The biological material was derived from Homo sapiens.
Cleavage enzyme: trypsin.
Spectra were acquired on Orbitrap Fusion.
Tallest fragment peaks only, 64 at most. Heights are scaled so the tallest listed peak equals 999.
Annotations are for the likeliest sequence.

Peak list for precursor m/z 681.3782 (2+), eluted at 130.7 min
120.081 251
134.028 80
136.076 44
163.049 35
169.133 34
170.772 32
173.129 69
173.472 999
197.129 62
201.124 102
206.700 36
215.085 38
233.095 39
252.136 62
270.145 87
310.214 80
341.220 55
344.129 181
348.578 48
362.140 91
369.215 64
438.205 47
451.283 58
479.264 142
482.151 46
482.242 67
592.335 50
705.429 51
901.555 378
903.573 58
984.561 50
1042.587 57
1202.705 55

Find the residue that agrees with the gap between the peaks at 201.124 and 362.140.
The residue matching the gap of 161.016 is cysteine (C) with carboxymethylation, residue mass 161.015.

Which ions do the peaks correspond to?
479.264 = y4; 705.429 = y6 +LI; 901.555 = y8 +PV; 451.283 = y8++; 201.124 = b2 +LS; 362.140 = b3 +C[Carboxymethyl]; 344.129 = b3-H2O; 173.129 = a2; 310.214 = PVL internal; 120.081 = immonium F

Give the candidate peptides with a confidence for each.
{"LSC[Carboxymethyl]VPVLIFANK": 0.99}

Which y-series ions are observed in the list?
y4, y6 and y8.